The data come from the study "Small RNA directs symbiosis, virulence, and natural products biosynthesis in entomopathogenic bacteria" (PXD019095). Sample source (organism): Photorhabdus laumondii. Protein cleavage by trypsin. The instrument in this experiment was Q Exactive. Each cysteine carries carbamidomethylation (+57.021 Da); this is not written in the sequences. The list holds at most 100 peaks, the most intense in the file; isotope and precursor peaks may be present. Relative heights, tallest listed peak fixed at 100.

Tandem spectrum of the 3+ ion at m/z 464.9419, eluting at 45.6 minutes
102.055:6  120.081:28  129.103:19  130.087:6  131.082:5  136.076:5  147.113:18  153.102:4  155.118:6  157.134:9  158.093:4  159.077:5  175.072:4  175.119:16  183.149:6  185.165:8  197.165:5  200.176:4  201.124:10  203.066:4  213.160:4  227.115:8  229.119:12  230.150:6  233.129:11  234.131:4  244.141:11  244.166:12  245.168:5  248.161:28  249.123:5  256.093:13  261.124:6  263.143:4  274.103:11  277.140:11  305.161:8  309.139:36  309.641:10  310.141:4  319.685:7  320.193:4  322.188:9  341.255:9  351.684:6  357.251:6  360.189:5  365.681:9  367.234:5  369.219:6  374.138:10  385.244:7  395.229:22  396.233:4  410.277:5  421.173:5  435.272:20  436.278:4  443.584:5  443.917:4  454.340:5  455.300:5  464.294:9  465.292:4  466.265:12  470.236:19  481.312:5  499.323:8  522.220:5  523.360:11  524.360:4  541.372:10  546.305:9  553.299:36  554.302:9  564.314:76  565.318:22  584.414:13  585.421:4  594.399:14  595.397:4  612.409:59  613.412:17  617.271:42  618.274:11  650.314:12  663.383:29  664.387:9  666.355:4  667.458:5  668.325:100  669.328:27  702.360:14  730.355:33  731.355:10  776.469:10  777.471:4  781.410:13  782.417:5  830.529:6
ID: KVILSAIDSAFTK
Conf.: 99%
Runners-up: -
PTMs: none | Calculated mass: 1391.8024 Da | Backbone bonds with an ion: 9 of 12 | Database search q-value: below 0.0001 | Protein's organism: Photorhabdus laumondii | Observed mass: 1391.804 Da | Residues the ladder does not order: K1-I3, S9-A10
Peaks accounted for: y(1) (147.113), y(2) (248.161), y(3) (395.229), y(5) (553.299), y(6) (668.325), y(7) (781.410), b(3) (341.255), b(4) (454.340), b(5) (541.372), b(6) (612.409), y(1)-H2O (129.103), y(1)-NH3 (130.087), y(2)-H2O (230.150), y(6)-H2O (650.314), b(5)-H2O (523.360), b(6)-H2O (594.399), a(2) (200.176), a(6) (584.414), internal SA-CO (131.082), internal SA (159.077), internal DS-CO (175.072), internal VI-CO (185.165), internal LS (201.124), internal DS (203.066), internal VI (213.160), internal ID (229.119), internal FT (249.123), internal DSA-H2O (256.093), internal DSA (274.103), internal ILSA (385.244), internal DSAF (421.173), imm F (120.081), y(3) iso1 (396.233), b(5)-H2O iso1 (524.360), y(5) iso1 (554.302), a(6) iso1 (585.421), b(6)-H2O iso1 (595.397), b(6) iso1 (613.412), y(6) iso1 (669.328), y(7) iso1 (782.417)